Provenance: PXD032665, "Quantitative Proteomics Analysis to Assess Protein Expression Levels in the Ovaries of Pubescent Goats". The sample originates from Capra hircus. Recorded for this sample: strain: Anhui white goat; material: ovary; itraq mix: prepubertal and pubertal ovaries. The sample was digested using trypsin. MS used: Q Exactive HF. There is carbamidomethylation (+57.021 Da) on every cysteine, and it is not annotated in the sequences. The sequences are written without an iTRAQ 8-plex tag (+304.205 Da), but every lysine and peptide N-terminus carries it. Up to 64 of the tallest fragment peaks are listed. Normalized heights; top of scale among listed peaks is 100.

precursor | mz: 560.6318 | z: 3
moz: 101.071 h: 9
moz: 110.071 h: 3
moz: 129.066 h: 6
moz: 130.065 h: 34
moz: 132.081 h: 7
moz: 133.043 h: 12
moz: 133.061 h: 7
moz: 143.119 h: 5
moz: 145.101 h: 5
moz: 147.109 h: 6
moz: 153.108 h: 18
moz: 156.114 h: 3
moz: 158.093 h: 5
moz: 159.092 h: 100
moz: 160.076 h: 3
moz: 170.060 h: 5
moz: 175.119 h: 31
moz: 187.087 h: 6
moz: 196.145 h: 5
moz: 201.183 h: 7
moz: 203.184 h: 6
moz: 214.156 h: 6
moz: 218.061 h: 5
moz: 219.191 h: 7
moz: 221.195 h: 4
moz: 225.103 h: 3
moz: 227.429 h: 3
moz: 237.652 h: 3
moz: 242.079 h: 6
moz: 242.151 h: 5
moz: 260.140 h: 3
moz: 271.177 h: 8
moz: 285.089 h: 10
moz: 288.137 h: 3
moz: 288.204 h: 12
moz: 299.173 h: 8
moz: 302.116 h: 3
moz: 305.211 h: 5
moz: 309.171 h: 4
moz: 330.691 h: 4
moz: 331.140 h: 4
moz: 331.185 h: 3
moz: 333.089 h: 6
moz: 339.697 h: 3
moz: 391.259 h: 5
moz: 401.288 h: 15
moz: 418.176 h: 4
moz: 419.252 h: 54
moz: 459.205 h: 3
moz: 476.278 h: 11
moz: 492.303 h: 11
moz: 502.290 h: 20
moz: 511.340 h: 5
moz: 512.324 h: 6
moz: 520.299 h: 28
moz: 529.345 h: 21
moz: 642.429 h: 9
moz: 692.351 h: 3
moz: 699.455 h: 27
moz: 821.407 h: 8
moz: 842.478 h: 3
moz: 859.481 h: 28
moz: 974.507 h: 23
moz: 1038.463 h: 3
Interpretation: NTWDCGLQILR
Certainty: confident
Mods: only the fixed ones | Calculated mass: 1678.8768 Da | Mass error: -1.9 ppm | Intensity explained: 69% | Cleavages seen: 10 of 10 | Order taken from the database: none
Matched peaks:
175.119	y1
288.204	y2
401.288	y3
529.345	y4
642.429	y5
699.455	y6
859.481	y7
974.507	y8
419.252	b1
520.299	b2
821.407	b4
1038.463	b6
158.093	y1-17
271.177	y2-17
512.324	y4-17
502.290	b2-18
391.259	a1
492.303	a2
214.156	int. LQ-28
218.061	int. CG
242.151	int. LQ
299.173	int. GLQ
333.089	int. DCG
459.205	int. CGLQ
101.071	imm(Q)
133.043	imm(C(cam))
159.092	imm(W)
305.211	cleaved tag